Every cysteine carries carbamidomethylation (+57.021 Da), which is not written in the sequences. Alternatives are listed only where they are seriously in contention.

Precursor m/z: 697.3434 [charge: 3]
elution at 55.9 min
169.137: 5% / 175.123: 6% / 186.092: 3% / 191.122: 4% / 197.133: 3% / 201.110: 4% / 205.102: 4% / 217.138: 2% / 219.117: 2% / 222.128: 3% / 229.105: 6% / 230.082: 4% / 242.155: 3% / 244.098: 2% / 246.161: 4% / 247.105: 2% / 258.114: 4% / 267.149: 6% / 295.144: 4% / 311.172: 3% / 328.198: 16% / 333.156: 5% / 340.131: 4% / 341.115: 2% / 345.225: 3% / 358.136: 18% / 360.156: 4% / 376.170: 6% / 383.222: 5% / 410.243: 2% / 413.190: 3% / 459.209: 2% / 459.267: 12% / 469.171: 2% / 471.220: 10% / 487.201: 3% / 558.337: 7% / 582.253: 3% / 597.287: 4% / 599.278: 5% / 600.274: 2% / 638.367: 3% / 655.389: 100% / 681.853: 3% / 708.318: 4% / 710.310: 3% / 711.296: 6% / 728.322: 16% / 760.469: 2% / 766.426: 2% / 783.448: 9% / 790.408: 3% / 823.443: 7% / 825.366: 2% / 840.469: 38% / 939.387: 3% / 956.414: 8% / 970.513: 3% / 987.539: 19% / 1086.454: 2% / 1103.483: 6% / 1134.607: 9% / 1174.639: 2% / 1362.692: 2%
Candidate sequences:
  NDQLQEPMFFGQPVNVAR	confident, 99%
Mods: none
Chemical formula: C92H140N26O28S
Precursor error: +1.6 ppm
Share of listed intensity explained: 86%
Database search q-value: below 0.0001
Measured neutral mass: 2089.008 Da
Order not fixed by the main ion series: N1-Q3, P7-M8, V16-R18
Identified fragments: 345.23 is y3, 459.27 is y4, 558.34 is y5, 655.39 is y6, 328.20 is y6^2, 783.45 is y7, 840.47 is y8, 987.54 is y9, 1134.61 is y10, 1362.69 is y12, 681.85 is y12^2, 358.14 is b3, 471.22 is b4, 599.28 is b5, 728.32 is b6, 956.41 is b8, 1103.48 is b9, 638.37 is y6-17, 766.43 is y7-17, 823.44 is y8-17, 970.51 is y9-17, 582.25 is b5-17, 710.31 is b6-18, 711.30 is b6-17, 939.39 is b8-17, 1086.45 is b9-17, 169.14 is int PV-28, 186.09 is int GQ, 197.13 is int PV, 201.11 is int PM-28, 205.10 is int FG, 229.11 is int PM, 242.16 is int QL, 244.10 is int DQ, 258.11 is int QE, 267.15 is int FF-28, 295.14 is int FF, 311.17 is int PVN, 333.16 is int FGQ, 376.17 is int PMF, 410.24 is int PVNV, 708.32 is int PMFFGQ, 600.27 is b5+i

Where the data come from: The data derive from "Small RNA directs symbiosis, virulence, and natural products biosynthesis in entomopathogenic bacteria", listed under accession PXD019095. The sample derives from Photorhabdus laumondii. Peptides were generated by digestion with trypsin. Mass spectrometer used: Q Exactive.